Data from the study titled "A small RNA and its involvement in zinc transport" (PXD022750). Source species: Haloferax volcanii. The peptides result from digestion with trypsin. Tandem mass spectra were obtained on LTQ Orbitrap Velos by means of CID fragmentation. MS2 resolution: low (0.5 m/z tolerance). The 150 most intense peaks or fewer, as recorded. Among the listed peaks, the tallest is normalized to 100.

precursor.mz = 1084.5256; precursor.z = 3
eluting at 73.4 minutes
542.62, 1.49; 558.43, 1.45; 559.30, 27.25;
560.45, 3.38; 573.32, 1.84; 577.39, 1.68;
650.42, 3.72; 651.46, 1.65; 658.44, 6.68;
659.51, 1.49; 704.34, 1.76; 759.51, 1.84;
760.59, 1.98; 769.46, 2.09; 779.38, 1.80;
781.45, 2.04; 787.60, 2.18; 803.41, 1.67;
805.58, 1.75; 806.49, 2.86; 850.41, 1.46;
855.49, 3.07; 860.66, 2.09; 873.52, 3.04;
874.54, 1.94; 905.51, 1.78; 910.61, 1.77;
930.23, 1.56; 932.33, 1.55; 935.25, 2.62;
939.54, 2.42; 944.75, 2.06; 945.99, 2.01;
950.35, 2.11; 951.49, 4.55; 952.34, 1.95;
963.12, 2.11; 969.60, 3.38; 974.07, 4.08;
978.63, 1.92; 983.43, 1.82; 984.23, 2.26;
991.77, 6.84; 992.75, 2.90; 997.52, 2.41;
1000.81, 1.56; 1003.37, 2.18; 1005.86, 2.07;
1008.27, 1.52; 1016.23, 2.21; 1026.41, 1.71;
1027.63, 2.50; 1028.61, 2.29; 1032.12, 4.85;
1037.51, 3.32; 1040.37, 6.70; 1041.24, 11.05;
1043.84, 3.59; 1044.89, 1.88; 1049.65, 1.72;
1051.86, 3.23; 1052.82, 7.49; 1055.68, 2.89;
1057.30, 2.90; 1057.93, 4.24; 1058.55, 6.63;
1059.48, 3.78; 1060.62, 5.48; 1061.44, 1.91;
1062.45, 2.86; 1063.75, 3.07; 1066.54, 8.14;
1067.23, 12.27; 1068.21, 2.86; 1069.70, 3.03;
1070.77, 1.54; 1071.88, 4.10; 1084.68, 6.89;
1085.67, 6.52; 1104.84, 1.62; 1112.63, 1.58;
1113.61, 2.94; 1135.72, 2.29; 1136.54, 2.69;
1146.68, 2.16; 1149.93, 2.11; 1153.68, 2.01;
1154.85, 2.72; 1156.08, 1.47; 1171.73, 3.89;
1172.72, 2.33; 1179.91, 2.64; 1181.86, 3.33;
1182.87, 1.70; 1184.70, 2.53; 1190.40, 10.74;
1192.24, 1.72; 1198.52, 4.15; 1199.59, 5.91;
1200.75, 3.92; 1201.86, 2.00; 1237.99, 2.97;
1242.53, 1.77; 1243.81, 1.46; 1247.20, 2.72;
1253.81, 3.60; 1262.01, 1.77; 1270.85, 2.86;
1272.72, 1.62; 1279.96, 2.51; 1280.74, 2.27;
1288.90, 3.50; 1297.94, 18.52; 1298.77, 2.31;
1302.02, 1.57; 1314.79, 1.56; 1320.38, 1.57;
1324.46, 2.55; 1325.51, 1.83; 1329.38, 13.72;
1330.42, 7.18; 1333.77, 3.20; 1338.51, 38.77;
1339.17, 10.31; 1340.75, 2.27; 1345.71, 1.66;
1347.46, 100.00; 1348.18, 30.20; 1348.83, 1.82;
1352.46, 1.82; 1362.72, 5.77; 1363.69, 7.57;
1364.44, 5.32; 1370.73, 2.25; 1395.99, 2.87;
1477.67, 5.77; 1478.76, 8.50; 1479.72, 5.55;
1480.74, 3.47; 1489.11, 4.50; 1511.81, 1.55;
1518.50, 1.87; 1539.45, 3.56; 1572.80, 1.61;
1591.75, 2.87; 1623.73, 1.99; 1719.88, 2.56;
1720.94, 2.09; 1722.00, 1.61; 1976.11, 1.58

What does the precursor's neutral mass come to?
3250.555 Da, calculated as (m/z − 1.00728) × 3.

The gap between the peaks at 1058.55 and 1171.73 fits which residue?
The spacing comes out at 113.18. That corresponds to leucine or isoleucine (L/I), residue mass 113.08.

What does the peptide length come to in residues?
Its length is 32 residues.

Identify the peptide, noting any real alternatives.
{"DSHPDLTGGTAEEALESTGIVLNANTVPGETR": "99%"}

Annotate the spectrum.
1347.46 [b27^2+]; 1338.51 [b27-18^2+]; 559.30 [y5]; 1297.94 [b26^2+]; 1041.24 [b21^2+]; 1190.40 [b24^2+]; 658.44 [y6]; 1058.55 [y10]; 1171.73 [y11]; 1059.48 [y10 iso1]; 1539.45 [b31^2+]; 560.45 [y5 iso1]; 855.49 [y8-18]; 873.52 [y8]; 1270.85 [y12]; 1247.20 [b25^2+]; 1172.72 [y11 iso1]; 874.54 [y8 iso1]; 659.51 [y6 iso1]

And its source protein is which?
Serine hydroxymethyltransferase (glyA1, D4GXG2), residues 321 to 352.